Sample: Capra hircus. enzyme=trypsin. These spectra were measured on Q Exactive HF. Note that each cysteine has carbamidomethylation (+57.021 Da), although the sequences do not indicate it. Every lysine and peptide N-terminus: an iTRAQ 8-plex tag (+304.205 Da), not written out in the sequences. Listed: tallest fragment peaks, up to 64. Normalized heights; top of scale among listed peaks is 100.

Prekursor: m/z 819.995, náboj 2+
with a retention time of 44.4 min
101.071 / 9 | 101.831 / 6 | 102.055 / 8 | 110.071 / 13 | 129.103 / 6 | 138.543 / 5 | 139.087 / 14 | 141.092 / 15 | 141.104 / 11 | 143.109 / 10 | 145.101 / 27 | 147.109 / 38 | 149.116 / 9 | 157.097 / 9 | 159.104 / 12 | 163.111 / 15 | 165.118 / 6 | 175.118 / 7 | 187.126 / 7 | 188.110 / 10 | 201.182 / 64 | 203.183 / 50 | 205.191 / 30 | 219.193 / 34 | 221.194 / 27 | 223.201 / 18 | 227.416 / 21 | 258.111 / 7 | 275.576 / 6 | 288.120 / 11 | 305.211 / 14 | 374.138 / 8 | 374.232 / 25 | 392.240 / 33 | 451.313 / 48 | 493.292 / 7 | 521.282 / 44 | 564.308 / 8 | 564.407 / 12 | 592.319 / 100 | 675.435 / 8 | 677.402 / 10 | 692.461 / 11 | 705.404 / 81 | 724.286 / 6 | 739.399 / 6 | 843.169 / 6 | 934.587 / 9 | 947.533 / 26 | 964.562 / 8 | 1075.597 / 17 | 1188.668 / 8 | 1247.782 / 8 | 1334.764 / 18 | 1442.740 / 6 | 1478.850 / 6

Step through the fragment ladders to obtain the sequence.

The 2+ precursor ion, m/z 819.995, has neutral mass 1637.975 Da.

The y ladder begins at 19.018 (water plus a proton) and is read from the C-terminus:
y1 451.313: +432.295 = K(+304.21)
y2 564.407: +113.094 = L/I
y3 692.461: +128.054 = Q
y5 934.587: +242.126 = possibly E + L/I
The gap from the last y ion to the whole peptide (MH+) is 704.40, which corresponds to a stretch that the mass alone does not identify

b series, read from the N-terminus, beginning at a proton (1.007):
b1 392.240: +391.233 = S with the terminal +304.21
b2 521.282: +129.042 = E
b3 592.319: +71.037 = A
b4 705.404: +113.085 = L/I
b6 947.533: +242.129 = possibly E + L/I
b7 1075.597: +128.064 = Q
b8 1188.668: +113.071 = L/I
Remaining mass between the last b ion and MH+ - H2O: 432.30 = K(+304.21)

Result: SEAL[gap 242.129]QLK, incomplete where a mass is shown. L = Leu or Ile.

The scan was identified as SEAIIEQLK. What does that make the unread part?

242.129 Da is IE, whose residues add up to 242.127.
The whole peptide comes to 1637.981 Da, against 1637.975 measured.

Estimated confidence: 99%
What each peak is: 592.319 is b3 | 705.404 is b4 | 451.313 is y1 | 521.282 is b2 | 392.240 is b1 | 947.533 is b6 | 1075.597 is b7 | 305.211 is tag ion | 564.407 is y2 | 692.461 is y3 | 101.071 is imm Q | 934.587 is y5 | 102.055 is imm E | 1188.668 is b8 | 675.435 is y3-NH3 | 493.292 is a2